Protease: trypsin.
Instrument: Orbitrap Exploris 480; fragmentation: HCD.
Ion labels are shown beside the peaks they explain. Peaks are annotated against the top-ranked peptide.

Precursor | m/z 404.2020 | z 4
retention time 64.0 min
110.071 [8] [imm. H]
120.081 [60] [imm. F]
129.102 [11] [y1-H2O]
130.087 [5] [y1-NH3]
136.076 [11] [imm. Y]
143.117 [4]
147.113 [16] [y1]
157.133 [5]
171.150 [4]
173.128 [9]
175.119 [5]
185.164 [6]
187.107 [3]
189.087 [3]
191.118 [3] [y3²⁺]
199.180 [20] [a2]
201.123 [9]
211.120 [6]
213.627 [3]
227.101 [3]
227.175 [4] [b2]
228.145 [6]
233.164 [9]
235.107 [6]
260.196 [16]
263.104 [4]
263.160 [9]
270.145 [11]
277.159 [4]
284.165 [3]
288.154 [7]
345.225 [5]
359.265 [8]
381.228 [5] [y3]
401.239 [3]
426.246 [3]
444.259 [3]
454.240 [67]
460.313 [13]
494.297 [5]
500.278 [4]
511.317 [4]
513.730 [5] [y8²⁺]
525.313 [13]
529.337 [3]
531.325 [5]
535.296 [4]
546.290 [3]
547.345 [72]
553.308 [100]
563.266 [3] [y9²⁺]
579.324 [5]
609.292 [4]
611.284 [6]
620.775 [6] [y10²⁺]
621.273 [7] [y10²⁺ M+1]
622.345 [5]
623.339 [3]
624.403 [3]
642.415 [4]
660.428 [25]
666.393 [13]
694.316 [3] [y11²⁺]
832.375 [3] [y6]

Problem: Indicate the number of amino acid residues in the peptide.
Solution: It contains 13 residues.

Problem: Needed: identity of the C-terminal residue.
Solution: Lysine, symbol K.

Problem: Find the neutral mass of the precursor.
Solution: It comes to 1612.779 Da, via (m/z − 1.00728) × 4.

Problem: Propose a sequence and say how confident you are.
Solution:
1) LIFDVGHQC[Carbamidomethyl]YPHK [0.99]
Another precursor seems to contribute: ARPEVLSTVLK, 3+, precursor 404.92. Ions: 228.145 [b2], 260.196 [y2], 359.265 [y3], 454.240 [b4], 460.313 [y4], 547.345 [y5], 553.308 [b5], 660.428 [y6], 666.393 [b6]